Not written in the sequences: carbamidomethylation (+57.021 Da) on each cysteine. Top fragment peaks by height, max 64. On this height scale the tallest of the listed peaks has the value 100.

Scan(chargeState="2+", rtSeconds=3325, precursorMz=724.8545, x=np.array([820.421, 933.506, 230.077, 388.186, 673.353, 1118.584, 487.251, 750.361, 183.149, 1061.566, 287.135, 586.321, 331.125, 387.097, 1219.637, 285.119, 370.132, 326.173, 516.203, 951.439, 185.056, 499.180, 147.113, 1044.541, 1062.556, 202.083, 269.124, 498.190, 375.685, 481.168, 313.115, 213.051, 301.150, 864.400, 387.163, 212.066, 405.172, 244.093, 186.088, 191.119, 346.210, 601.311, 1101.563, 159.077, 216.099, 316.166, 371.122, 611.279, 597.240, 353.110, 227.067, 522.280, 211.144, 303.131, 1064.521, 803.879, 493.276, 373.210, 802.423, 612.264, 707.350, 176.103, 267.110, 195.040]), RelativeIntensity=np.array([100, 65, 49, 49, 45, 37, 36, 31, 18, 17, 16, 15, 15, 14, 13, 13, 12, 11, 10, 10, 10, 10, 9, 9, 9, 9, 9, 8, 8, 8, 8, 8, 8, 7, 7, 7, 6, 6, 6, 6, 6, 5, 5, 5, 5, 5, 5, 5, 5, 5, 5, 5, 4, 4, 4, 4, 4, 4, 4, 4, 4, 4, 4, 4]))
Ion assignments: 147.113 = y1+, 301.150 = y3+, 388.186 = y4+, 487.251 = y5+, 586.321 = y6+, 673.353 = y7+, 820.421 = y8+, 933.506 = y9+, 1061.566 = y10+, 1118.584 = y11+, 1219.637 = y12+, 230.077 = b2+, 331.125 = b3+, 516.203 = b5+, 1044.541 = y10-NH3+, 522.280 = y10-H2O++, 1101.563 = y11-NH3+, 601.311 = y12-H2O++, 212.066 = b2-H2O+, 213.051 = b2-NH3+, 313.115 = b3-H2O+, 370.132 = b4-H2O+, 371.122 = b4-NH3+, 498.190 = b5-H2O+, 499.180 = b5-NH3+, 611.279 = b6-H2O+, 612.264 = b6-NH3+, 202.083 = a2+, 303.131 = a3+, 159.077 = internal TG, 185.056 = internal SN[Ammonia-loss], 186.088 = internal GQ, 216.099 = internal NT, 269.124 = internal TGQ-H2O, 287.135 = internal TGQ, 373.210 = internal SVVS
Putative peptide: DNTGQIFSVVSN[Ammonia-loss]GK
Probability correct: 70%
Could also be: something else (30%)
Neutral mass: 1447.694 Da

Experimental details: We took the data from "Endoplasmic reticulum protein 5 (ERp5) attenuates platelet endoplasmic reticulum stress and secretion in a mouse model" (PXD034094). Sample organism: Mus musculus. Sample details: genotype: wild type; material: platelet releasate; treatment: thrombin 0.5 U/ml; time: 5 min; sex: male. Peptides were generated by digestion with trypsin. Fragmentation by HCD; spectra measured on Q Exactive HF.